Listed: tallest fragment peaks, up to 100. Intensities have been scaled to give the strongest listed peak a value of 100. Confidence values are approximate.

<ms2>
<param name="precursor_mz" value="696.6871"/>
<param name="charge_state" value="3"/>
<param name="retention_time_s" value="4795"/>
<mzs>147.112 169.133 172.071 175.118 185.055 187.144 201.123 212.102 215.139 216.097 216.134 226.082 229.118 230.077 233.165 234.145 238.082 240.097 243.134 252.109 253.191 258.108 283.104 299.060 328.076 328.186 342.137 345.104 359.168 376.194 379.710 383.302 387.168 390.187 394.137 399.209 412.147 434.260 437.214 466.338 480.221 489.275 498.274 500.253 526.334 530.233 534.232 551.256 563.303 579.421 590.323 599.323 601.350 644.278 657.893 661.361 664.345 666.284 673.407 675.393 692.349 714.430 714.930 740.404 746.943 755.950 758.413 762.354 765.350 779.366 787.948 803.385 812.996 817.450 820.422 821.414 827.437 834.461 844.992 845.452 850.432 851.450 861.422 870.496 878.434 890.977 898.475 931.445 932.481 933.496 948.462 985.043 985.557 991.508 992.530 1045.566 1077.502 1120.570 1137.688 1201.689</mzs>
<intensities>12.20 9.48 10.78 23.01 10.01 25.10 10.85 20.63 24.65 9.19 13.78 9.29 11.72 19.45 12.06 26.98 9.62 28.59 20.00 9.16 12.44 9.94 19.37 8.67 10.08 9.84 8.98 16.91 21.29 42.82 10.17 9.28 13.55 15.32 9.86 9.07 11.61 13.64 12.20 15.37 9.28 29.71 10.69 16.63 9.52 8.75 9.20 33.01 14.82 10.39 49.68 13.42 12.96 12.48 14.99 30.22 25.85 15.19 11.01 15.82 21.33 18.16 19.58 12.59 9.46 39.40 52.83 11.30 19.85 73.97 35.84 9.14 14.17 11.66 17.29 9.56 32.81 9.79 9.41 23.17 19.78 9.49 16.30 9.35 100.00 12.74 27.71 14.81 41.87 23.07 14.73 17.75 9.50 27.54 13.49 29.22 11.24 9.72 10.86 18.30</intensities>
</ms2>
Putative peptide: TPMGIVLDALEQQEETVSK
ID confidence: good, 90%
Modified residues: none | Theoretical neutral mass: 2087.0456 Da | Error: -3.0 ppm | Explained intensity: 14% | Cleavages seen: 12 of 18 | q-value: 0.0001 | Protein: PRA1 family protein (ARL6IP5, A0A8C0S516) | Taxon: Canis lupus | Neutral mass: 2087.039 Da | Order not fixed by the main ion series: T1-G4, L7-D8, T16-V17
Identified fragments: [(147.112, "y1"), (216.134, "y2-H2O"), (234.145, "y2"), (387.168, "b4"), (434.260, "y4"), (500.253, "b5"), (563.303, "y5"), (599.323, "b6"), (692.349, "y6"), (803.385, "y7-NH3"), (827.437, "b8"), (851.450, "y15(2+)"), (898.475, "b9"), (931.445, "y8-NH3"), (948.462, "y8"), (1077.502, "y9")]

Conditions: Origin (species): Canis lupus familiaris. The study asks how oncogenic hepatocytes trigger cell competition through FGF21, and whether S-nitrosylation of ASK1 drives this. This proteomics run maps S-nitrosylated cysteines on FLAG-tagged canine ASK1 from MDCK cells after tetracycline-induced Scrib knockdown. Proteins were subjected to digestion with trypsin. Data acquired on Q Exactive.